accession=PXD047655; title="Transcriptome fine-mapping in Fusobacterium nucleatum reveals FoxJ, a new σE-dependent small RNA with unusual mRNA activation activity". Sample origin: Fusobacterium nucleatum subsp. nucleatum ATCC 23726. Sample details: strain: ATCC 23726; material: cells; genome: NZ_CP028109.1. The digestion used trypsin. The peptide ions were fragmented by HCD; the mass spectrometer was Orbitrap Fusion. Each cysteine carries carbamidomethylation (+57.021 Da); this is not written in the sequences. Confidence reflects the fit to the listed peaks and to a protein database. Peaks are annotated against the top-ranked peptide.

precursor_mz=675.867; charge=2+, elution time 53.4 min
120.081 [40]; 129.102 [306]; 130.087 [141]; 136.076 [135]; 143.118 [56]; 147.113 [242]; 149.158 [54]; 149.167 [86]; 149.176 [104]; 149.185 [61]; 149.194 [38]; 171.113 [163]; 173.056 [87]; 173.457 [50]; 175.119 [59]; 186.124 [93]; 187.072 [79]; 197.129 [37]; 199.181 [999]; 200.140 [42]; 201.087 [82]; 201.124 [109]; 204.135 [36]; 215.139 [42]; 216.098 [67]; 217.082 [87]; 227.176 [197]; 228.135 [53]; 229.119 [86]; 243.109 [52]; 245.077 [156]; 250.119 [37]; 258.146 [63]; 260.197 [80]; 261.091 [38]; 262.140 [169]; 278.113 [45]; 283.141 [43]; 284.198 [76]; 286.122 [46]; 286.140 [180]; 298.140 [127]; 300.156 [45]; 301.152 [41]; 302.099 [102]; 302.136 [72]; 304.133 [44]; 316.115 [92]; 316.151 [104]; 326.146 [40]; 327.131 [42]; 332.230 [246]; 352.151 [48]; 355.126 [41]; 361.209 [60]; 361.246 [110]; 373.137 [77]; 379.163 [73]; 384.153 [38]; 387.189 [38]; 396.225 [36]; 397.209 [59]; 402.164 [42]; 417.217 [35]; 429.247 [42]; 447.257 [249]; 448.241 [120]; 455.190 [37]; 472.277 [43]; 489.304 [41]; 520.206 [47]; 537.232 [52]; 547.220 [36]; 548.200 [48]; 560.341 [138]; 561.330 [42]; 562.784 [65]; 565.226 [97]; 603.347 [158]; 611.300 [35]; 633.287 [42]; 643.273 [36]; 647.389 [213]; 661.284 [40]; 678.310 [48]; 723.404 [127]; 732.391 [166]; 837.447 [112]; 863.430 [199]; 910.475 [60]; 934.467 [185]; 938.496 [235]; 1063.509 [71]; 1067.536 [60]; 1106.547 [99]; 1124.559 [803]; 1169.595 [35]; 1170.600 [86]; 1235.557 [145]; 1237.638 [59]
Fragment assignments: 129.102 is y1-H2O, 130.087 is y1-NH3, 136.076 is imm Y, 147.113 is y1, 199.181 is a2, 227.176 is b2, 284.198 is b3, 300.156 is internal IGE, 301.152 is internal DGK, 332.230 is y3, 379.163 is internal TNY, 402.164 is internal GETN, 429.247 is y4-H2O, 447.257 is y4, 560.341 is y5, 562.784 is y10^2+, 611.300 is b6-NH3, 723.404 is y6, 837.447 is y7, 938.496 is y8, 1067.536 is y9, 1106.547 is y10-H2O, 1124.559 is y10, 1237.638 is y11
Sequences that fit:
1. IIGETNYIDGKK (0.99)
Modifications: none
Calculated mass: 1349.7191 Da
Bonds covered: 10 of 11
Source protein: MORN repeat protein (HMPREF0397_0361, D5RAX6)
Likely also present: IGDEAMENQTLK, 2+, precursor 674.82. Ions: 171.113 is b2, 260.197 is y2, 286.140 is b3, 361.246 is y3, 489.304 is y4, 603.347 is y5, 732.391 is y6, 863.430 is y7, 934.467 is y8, 1063.509 is y9, 1235.557 is y11